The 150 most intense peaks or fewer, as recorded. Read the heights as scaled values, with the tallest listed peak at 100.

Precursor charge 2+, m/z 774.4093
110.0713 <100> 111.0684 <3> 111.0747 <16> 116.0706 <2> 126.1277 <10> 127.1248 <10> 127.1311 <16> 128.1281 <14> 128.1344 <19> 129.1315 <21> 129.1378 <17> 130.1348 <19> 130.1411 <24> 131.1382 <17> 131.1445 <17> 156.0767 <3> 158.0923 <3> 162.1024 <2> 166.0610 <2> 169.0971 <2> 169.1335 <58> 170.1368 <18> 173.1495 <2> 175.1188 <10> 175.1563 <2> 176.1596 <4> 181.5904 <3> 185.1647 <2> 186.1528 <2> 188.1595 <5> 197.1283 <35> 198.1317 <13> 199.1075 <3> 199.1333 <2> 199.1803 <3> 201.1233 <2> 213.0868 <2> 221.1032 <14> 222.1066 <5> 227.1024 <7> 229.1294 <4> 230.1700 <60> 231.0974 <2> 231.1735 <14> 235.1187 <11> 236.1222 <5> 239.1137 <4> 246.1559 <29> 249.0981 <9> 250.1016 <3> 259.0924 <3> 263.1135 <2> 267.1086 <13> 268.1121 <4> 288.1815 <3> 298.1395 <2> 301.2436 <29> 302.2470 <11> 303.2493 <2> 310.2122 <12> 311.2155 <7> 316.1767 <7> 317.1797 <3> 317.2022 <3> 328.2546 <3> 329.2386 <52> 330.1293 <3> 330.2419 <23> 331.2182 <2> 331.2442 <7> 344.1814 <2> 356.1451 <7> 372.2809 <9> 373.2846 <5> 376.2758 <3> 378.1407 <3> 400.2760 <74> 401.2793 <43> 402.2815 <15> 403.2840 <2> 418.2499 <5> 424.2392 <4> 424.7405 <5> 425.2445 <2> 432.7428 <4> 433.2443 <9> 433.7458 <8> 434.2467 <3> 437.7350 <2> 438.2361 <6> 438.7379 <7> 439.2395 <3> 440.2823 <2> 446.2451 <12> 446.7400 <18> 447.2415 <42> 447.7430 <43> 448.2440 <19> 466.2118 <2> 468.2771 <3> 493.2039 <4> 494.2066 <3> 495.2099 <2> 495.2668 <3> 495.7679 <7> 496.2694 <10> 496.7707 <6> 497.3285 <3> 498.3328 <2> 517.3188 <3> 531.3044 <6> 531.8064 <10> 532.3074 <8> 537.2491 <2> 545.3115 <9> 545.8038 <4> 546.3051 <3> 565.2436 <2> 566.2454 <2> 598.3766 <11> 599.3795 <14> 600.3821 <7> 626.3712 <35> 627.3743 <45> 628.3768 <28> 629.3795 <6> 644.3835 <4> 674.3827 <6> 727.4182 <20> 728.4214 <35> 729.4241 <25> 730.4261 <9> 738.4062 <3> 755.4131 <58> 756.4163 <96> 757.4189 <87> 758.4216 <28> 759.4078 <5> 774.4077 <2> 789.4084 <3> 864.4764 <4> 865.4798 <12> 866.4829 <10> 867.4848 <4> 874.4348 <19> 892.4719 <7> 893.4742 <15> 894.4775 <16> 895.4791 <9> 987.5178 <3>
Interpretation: (+229.16)-SEVVDDLVTDAR
Conf.: probable, 90%
Competing matches: none found
Mods: a TMT 6/10/11-plex tag on the N-terminus
Precursor error: -0.1 ppm
Explained intensity: 22%
Cleavages seen: 9 of 11
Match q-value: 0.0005
Observed mass: 1546.804 Da
Marked peaks: reporter (126.1277), reporter (127.1248), reporter (127.1311), reporter (128.1281), reporter (128.1344), reporter (129.1315), reporter (129.1378), reporter (130.1348), reporter (130.1411), reporter (131.1382), reporter (131.1445), y1-NH3 (158.0923), y1 (175.1188), y2-NH3 (229.1294), whole tag (230.1700), whole tag+i (231.1735), y2 (246.1559), b1 (317.2022), a2 (418.2499), b2 (446.2451), a3 (517.3188), b3 (545.3115), b4-H2O (626.3712), b4 (644.3835), y6 (674.3827), b5 (759.4078), precursor²⁺ (774.4077), y7 (789.4084), b6 (874.4348), b7 (987.5178)

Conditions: This sample is of Sus scrofa domesticus origin. Sample details: material: lung tissue; tmt mix: control and hydrogen sulfide inhalation lung samples; fraction: fraction 4. The protease used was trypsin. Instrument and fragmentation method: Orbitrap Fusion Lumos, HCD.